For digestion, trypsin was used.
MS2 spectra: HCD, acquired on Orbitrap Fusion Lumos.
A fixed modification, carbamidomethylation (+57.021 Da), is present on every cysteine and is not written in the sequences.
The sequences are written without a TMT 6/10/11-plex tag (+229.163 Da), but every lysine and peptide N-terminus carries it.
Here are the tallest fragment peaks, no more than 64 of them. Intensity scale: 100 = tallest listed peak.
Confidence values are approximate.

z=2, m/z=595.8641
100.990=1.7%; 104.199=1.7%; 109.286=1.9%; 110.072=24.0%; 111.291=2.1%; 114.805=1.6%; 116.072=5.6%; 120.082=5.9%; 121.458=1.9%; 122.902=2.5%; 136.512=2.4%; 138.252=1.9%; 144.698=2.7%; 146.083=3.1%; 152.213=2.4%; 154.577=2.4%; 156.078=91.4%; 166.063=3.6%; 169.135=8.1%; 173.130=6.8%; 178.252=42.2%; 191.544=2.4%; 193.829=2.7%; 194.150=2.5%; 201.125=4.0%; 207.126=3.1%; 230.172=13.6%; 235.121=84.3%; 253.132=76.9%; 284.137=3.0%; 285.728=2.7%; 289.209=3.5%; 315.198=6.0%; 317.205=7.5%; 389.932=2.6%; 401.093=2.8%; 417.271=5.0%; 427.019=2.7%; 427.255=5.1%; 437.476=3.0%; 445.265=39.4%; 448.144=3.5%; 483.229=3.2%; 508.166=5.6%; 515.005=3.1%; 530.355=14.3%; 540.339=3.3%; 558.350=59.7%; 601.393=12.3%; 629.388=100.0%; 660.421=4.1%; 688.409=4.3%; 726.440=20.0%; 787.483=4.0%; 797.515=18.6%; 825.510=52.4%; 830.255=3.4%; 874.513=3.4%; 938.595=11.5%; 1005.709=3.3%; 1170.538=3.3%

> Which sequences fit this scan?
SQLAPVIPH
Confidence: 99%

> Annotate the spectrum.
{"156.078": "y1", "253.132": "y2", "317.205": "b1", "445.265": "b2", "558.350": "b3", "629.388": "b4", "726.440": "b5", "825.510": "b6", "938.595": "b7", "235.121": "y2-H2O", "427.255": "b2-H2O", "540.339": "b3-H2O", "289.209": "a1", "417.271": "a2", "530.355": "a3", "601.393": "a4", "797.515": "a6", "110.072": "Imm-H", "230.172": "whole tag"}

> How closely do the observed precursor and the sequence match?
Theoretical m/z = 595.8584, thus error = +9.6 ppm.

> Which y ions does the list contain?
y1 and y2.

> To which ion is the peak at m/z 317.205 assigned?
m/z 317.205, ion b1, the first residue (S), charge 1+.

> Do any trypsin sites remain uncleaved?
None present.